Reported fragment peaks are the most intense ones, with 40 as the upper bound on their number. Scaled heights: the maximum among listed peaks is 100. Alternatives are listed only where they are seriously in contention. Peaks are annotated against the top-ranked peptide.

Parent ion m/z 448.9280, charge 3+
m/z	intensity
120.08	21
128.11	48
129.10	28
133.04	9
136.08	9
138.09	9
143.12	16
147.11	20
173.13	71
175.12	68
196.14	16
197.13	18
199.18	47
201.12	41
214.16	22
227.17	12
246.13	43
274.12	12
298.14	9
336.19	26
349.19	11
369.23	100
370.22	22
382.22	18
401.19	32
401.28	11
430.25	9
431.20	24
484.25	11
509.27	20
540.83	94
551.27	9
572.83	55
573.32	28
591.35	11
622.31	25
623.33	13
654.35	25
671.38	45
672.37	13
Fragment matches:
175.12 → y1
401.28 → y3
572.83 → y9²⁺
201.12 → b2
540.83 → y9-CH4SO²⁺
173.13 → a2
Sequence: VTPM[Oxidation]RTEIIIR
P(correct): 90%
Bonds covered: 3 of 10
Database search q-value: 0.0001
Order taken from the database: V1-T2, P3-I8

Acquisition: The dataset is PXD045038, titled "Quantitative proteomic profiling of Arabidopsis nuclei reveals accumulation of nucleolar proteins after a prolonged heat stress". The sample comes from Arabidopsis thaliana. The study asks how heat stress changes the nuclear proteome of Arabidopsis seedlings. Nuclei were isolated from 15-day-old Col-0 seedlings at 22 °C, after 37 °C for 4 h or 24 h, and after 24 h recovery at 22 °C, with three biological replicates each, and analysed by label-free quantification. The digestion used trypsin. Acquired on Q Exactive Plus.